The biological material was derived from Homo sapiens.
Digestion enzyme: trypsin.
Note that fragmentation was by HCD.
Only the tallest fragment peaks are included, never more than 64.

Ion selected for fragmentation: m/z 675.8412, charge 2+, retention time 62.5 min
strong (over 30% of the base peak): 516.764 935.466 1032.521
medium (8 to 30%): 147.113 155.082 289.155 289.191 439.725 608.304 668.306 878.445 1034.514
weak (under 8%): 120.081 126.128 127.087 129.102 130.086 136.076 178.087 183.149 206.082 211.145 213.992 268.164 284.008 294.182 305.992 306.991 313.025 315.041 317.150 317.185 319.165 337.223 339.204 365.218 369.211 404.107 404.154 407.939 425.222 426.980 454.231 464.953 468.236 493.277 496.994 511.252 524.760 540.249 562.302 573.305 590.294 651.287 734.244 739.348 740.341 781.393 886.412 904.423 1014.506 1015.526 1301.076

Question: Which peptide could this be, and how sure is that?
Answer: (ac)-YLPGPLQDMFK (prob. 0.99)

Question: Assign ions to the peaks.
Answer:
147.113  y1 +K
294.182  y2 +F
425.222  y3 +M
540.249  y4 +D
668.306  y5 +Q
781.393  y6 +L
878.445  y7 +P
439.725  y7^2
935.466  y8 +G
468.236  y8^2
1032.521  y9 +P
516.764  y9^2
573.305  y10^2 +L
206.082  b1 +(ac)-Y
319.165  b2 +L
129.102  y1-H2O
130.086  y1-NH3
651.287  y5-NH3
1014.506  y9-H2O
178.087  a1
127.087  PG-CO internal
155.082  PG internal
183.149  LP-CO internal
211.145  LP internal
268.164  LPG internal
339.204  PLQ internal
365.218  LPGP internal
454.231  PLQD internal
493.277  PGPLQ internal
608.304  PGPLQD internal
120.081  F immonium
136.076  Y immonium

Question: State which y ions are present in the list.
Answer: y1, y2, y3, y4, y5, y6, y7, y8, y9 and y10.

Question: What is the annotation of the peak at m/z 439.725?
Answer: m/z 439.725 is y7^2: the last 7 residues (PLQDMFK), charge 2+.

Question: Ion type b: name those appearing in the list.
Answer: b1 and b2.